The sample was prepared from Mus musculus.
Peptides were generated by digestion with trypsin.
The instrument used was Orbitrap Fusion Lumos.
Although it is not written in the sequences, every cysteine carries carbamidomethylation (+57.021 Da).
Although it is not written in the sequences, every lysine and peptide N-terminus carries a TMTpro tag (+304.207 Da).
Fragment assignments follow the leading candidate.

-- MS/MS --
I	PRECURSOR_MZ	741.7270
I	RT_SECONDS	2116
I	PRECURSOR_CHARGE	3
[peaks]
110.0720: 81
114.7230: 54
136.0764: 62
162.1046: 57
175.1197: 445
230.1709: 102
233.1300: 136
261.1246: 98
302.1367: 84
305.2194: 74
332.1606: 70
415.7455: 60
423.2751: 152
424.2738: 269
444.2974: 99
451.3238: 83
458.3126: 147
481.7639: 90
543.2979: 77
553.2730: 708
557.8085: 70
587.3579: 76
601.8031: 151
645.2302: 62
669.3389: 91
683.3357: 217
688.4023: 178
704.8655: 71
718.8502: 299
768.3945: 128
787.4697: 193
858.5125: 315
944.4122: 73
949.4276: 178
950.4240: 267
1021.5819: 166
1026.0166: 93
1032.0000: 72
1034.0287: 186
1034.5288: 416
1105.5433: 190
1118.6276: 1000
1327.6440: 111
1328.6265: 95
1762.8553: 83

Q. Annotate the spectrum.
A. y1 +R = 175.1197, y4 +AIV = 458.3126, y5 +E = 587.3579, y6 +T = 688.4023, y7 +V = 787.4697, y8 +A = 858.5125, y9 +Y = 1021.5819, y10 +P = 1118.6276, y16 = 1762.8553, b5(2+) = 415.7455, b7 +CD = 1105.5433, b7(2+) = 553.2730, b8(2+) +P = 601.8031, b9(2+) +Y = 683.3357, b10(2+) +A = 718.8502, b11(2+) +V = 768.3945, internal PY-CO = 233.1300, internal PY = 261.1246, internal TEA = 302.1367, internal PYA = 332.1606, internal PSANCD = 645.2302, immonium Y = 136.0764

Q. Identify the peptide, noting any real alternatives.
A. RPSANCDPYAVTEAIVR
Reliability: high

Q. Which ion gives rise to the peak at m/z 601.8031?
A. The peak at m/z 601.8031 is b8(2+): the first 8 residues (RPSANCDP), charge 2+.

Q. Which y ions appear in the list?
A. y1, y4, y5, y6, y7, y8, y9, y10 and y16.

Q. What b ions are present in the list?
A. b5, b7, b8, b9, b10 and b11.

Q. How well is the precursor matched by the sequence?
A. The m/z calculates to 741.7219, so the error is +6.9 ppm.